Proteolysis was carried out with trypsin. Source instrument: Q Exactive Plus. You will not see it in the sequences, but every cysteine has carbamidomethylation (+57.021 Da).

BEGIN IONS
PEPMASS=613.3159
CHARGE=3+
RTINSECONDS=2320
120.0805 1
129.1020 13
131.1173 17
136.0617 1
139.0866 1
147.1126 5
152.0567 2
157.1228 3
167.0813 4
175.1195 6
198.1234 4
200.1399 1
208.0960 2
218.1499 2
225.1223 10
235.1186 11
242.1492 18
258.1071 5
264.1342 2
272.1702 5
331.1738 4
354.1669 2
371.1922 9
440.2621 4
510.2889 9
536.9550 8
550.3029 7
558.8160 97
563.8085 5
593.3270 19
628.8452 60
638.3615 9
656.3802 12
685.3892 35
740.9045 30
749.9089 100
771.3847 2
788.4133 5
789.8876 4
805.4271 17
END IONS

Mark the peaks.
175.1195: y1 +R | 272.1702: y2 +P | 440.2621: y4 +PA | 638.3615: y6 +PT | 510.2889: y10++ | 558.8160: y11++ +P | 242.1492: b2 +LQ | 371.1922: b3 +E | 550.3029: y11-NH3++ | 593.3270: y12-H3PO4++ | 628.8452: y13-H3PO4++ | 685.3892: y14-H3PO4++ | 749.9089: y15-H3PO4++ | 789.8876: y15-H2O++ | 225.1223: b2-NH3 | 354.1669: b3-NH3 | 258.1071: internal QE

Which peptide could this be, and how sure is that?
LQELAS[+79.9663]PPAGRPTPAPR 99%

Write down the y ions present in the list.
y1, y2, y4, y6, y10 and y11.

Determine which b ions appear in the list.
b2 and b3.